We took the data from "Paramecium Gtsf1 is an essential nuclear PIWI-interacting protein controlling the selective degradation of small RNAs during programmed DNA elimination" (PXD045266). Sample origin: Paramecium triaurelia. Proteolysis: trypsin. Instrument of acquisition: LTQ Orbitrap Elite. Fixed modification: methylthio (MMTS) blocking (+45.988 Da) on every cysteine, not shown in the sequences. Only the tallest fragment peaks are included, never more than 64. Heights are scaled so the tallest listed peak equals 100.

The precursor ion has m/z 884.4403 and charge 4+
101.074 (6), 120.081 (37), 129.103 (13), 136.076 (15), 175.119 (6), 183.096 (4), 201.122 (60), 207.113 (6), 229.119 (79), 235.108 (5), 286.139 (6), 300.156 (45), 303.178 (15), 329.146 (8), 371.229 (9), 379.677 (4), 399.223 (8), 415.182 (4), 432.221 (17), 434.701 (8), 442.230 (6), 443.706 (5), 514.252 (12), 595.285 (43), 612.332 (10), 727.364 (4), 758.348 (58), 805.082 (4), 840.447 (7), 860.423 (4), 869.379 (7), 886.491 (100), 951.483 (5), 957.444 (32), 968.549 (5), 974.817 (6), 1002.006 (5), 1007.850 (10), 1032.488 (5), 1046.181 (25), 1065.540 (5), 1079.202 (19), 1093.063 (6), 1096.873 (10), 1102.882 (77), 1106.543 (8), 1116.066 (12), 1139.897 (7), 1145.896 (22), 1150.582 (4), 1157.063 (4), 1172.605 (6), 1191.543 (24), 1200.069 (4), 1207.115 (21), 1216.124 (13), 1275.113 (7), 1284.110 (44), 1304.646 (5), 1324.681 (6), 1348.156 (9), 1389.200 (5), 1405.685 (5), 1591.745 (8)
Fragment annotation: y(1) +R at 175.119, y(2) +Q at 303.178, y(3) +E at 432.221, y(4) +Y at 595.285, y(5) +Y at 758.348, y(5)++ at 379.677, y(6)++ +Q at 443.706, y(7) +A at 957.444, y(9) +SF at 1191.543, y(11) +TI at 1405.685, y(13) +GE at 1591.745, y(14)++ +K at 860.423, y(17)++ +TNE at 1032.488, y(20)++ +STF at 1200.069, y(22)++ +PA at 1284.110, y(23)++ +K at 1348.156, y(25)+++ +NL at 974.817, y(27)+++ +DV at 1046.181, y(28)+++ +V at 1079.202, y(29)+++ +A at 1102.882, y(30)+++ +E at 1145.896, b(2) +VE at 229.119, b(3) +A at 300.156, b(4) +V at 399.223, b(5) +D at 514.252, b(7) +VN at 727.364, b(8) +L at 840.447, b(9) +K at 968.549, b(12)++ +PAS at 612.332, b(20)++ at 1065.540, b(21)++ +T at 1116.066, b(22)++ +I at 1172.605, b(23)++ +S at 1216.124, b(26)++ +FAQ at 1389.200, y(6)-NH3 at 869.379, y(6)-H2O++ at 434.701, y(22)-H2O++ at 1275.113, b(23)-H2O++ at 1207.115, a(2) at 201.122, a(4) at 371.229, internal-SF-CO at 207.113, internal-SF at 235.108, internal-AVD at 286.139, internal-DVN at 329.146, internal-EAVD at 415.182, internal-DVNL at 442.230, imm(F) at 120.081, imm(Y) at 136.076
Best match: VEAVDVNLKPASTFTNEKGETISFAQYYEQR
Confidence: 0.99
Calculated mass: 3533.7314 Da